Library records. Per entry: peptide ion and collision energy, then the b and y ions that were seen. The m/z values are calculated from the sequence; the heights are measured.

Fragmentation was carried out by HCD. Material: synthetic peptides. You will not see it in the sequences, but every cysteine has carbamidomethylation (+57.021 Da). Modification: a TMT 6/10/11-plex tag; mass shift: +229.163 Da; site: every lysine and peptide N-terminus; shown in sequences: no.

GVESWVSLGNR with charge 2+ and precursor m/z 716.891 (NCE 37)
#1 175.119 780 <y1>
#2 287.192 550 <b1>
#3 289.162 80 <y2>
#4 346.183 180 <y3>
#5 386.260 420 <b2>
#6 459.267 160 <y4>
#7 515.303 790 <b3>
#8 546.299 340 <y5>
#9 602.335 820 <b4>
#10 645.368 240 <y6>
#11 788.414 1000 <b5>
#12 831.447 220 <y7>
#13 887.482 610 <b6>
#14 918.479 650 <y8>
#15 974.514 490 <b7>
#16 1047.522 380 <y9>
#17 1087.599 90 <b8>
#18 1144.620 140 <b9>
#19 1146.590 140 <y10>

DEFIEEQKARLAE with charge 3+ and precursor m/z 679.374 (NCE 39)
#1 148.060 300 <y1>
#2 219.098 250 <y2>
#3 332.182 30 <y3>
#4 345.197 970 <b1>
#5 458.793 60 <y6 2+>
#6 474.240 1000 <b2>
#7 488.283 130 <y4>
#8 522.822 320 <y7 2+>
#9 559.320 180 <y5>
#10 587.343 270 <y8 2+>
#11 621.308 970 <b3>
#12 651.864 70 <y9 2+>
#13 708.406 80 <y10 2+>
#14 734.392 400 <b4>
#15 739.401 150 <b8 2+>
#16 774.919 160 <b9 2+>
#17 781.941 150 <y11 2+>
#18 846.462 150 <y12 2+>
#19 852.970 30 <b10 2+>
#20 863.435 300 <b5>
#21 909.512 20 <b11 2+>
#22 916.578 40 <y6>
#23 992.477 150 <b6>
#24 1044.636 50 <y7>
#25 1120.536 60 <b7>
#26 1173.679 60 <y8>
#27 1302.721 80 <y9>
#28 1415.806 30 <y10>

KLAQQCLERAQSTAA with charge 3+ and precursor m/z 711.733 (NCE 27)
#1 161.092 529 <y2>
#2 262.140 176 <y3>
#3 294.218 176 <b1 2+>
#4 349.172 176 <y4>
#5 350.760 353 <b2 2+>
#6 386.278 1000 <b3 2+>
#7 450.308 941 <b4 2+>
#8 514.337 765 <b5 2+>
#9 587.428 59 <b1>
#10 594.352 471 <b6 2+>
#11 650.894 353 <b7 2+>
#12 704.369 235 <y7>
#13 715.416 588 <b8 2+>
#14 771.549 118 <b3>
#15 793.466 118 <b9 2+>
#16 828.985 118 <b10 2+>
#17 833.411 176 <y8>
#18 893.014 412 <b11 2+>
#19 899.608 59 <b4>
#20 936.530 412 <b12 2+>
#21 946.495 118 <y9>
#22 987.054 412 <b13 2+>
#23 1022.572 59 <b14 2+>
#24 1106.526 235 <y10>
#25 1234.584 176 <y11>
#26 1362.643 118 <y12>
#27 1433.680 59 <y13>

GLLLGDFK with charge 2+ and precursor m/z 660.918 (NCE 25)
#1 287.192 40 <b1>
#2 376.276 110 <y1>
#3 400.276 190 <b2>
#4 513.360 240 <b3>
#5 523.344 960 <y2>
#6 626.444 250 <b4>
#7 638.371 70 <y3>
#8 683.465 70 <b5>
#9 695.393 350 <y4>
#10 798.492 1000 <b6>
#11 808.477 270 <y5>
#12 921.561 200 <y6>
#13 945.561 50 <b7>
#14 1034.645 50 <y7>

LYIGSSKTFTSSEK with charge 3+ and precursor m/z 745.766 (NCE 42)
#1 343.254 1000 <b1>
#2 376.276 660 <y1>
#3 505.318 180 <y2>
#4 506.318 640 <b2>
#5 592.350 80 <y3>
#6 604.376 80 <b7 2+>
#7 619.402 140 <b3>
#8 676.423 120 <b4>
#9 679.382 170 <y4>
#10 693.406 80 <y8 2+>
#11 736.922 70 <y9 2+>
#12 763.455 80 <b5>
#13 780.430 190 <y5>
#14 808.948 70 <y11 2+>
#15 865.490 100 <y12 2+>
#16 865.990 70 <b12 2+>
#17 927.498 100 <y6>
#18 947.022 80 <y13 2+>
#19 1028.546 70 <y7>

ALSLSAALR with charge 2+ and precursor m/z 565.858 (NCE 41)
#1 175.119 1000 <y1>
#2 288.203 70 <y2>
#3 301.207 480 <b1>
#4 359.240 60 <y3>
#5 414.291 260 <b2>
#6 430.277 80 <y4>
#7 501.323 440 <b3>
#8 517.309 120 <y5>
#9 614.407 330 <b4>
#10 630.393 110 <y6>
#11 701.440 570 <b5>
#12 717.425 230 <y7>
#13 772.477 500 <b6>
#14 830.509 280 <y8>
#15 843.514 400 <b7>

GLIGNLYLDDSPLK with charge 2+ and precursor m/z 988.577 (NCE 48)
#1 287.192 1000 <b1>
#2 376.276 510 <y1>
#3 400.276 890 <b2>
#4 489.360 80 <y2>
#5 513.360 260 <b3>
#6 570.381 230 <b4>
#7 586.413 210 <y3>
#8 673.445 140 <y4>
#9 684.424 530 <b5>
#10 788.472 20 <y5>
#11 797.508 110 <b6>
#12 960.572 30 <b7>

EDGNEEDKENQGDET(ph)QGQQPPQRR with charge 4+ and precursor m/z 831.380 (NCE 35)
#1 175.119 20 <y1>
#2 327.196 60 <y5 2+>
#3 359.213 10 <b1>
#4 474.240 40 <b2>
#5 483.765 20 <y8 2+>
#6 547.794 60 <y9 2+>
#7 653.384 20 <y5>
#8 688.341 10 <b8 2+>
#9 752.862 30 <b9 2+>
#10 774.347 20 <b5>
#11 807.377 1000 <y18 3+>
#12 809.883 30 <b10 2+>
#13 873.913 20 <b11 2+>
#14 902.424 10 <b12 2+>
#15 903.389 10 <b6>
#16 959.937 120 <b13 2+>
#17 1018.416 60 <b7>
#18 1024.458 80 <b14 2+>

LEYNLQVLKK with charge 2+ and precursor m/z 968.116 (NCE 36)
#1 343.254 610 <b1>
#2 376.276 600 <y1>
#3 472.297 1000 <b2>
#4 537.376 80 <y5 2+>
#5 593.918 100 <y6 2+>
#6 635.360 390 <b3>
#7 650.939 80 <y7 2+>
#8 732.471 140 <y8 2+>
#9 733.534 650 <y2>
#10 749.403 750 <b4>
#11 780.482 310 <b9 2+>
#12 796.992 160 <y9 2+>
#13 846.618 760 <y3>
#14 862.487 470 <b5>
#15 945.686 530 <y4>
#16 990.546 730 <b6>
#17 1073.745 510 <y5>
#18 1089.614 600 <b7>
#19 1186.829 330 <y6>
#20 1202.698 320 <b8>
#21 1300.872 340 <y7>
#22 1463.935 330 <y8>
#23 1559.956 150 <b9>
#24 1592.978 270 <y9>

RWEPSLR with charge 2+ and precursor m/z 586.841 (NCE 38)
#1 175.119 1000 <y1>
#2 288.203 70 <y2>
#3 386.271 280 <b1>
#4 399.727 30 <b4 2+>
#5 443.243 110 <b5 2+>
#6 472.288 880 <y4>
#7 572.351 90 <b2>
#8 601.330 50 <y5>
#9 701.393 360 <b3>
#10 787.410 280 <y6>
#11 885.478 90 <b5>
#12 998.562 190 <b6>

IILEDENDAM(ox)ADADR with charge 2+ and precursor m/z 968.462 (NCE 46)
#1 175.119 1000 <y1>
#2 290.146 70 <y2>
#3 343.254 950 <b1>
#4 361.183 740 <y3>
#5 456.338 520 <b2>
#6 476.210 70 <y4>
#7 547.247 110 <y5>
#8 569.422 220 <b3>
#9 698.465 130 <b4>
#10 813.492 200 <b5>
#11 942.535 60 <b6>
#12 1056.578 20 <b7>
#13 1171.604 30 <b8>

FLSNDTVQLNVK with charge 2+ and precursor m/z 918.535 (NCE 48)
#1 376.276 400 <y1>
#2 377.239 1000 <b1>
#3 475.344 160 <y2>
#4 490.323 340 <b2>
#5 577.355 190 <b3>
#6 589.387 110 <y3>
#7 691.398 100 <b4>
#8 702.471 60 <y4>
#9 806.425 590 <b5>
#10 830.530 30 <y5>
#11 907.472 170 <b6>
#12 1006.541 70 <b7>
#13 1134.599 50 <b8>

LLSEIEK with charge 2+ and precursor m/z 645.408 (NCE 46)
#1 343.254 1000 <b1>
#2 376.276 430 <y1>
#3 456.338 380 <b2>
#4 505.318 260 <y2>
#5 543.370 310 <b3>
#6 618.402 140 <y3>
#7 672.413 410 <b4>
#8 747.445 50 <y4>
#9 785.497 60 <b5>
#10 834.477 100 <y5>
#11 914.540 30 <b6>
#12 947.561 60 <y6>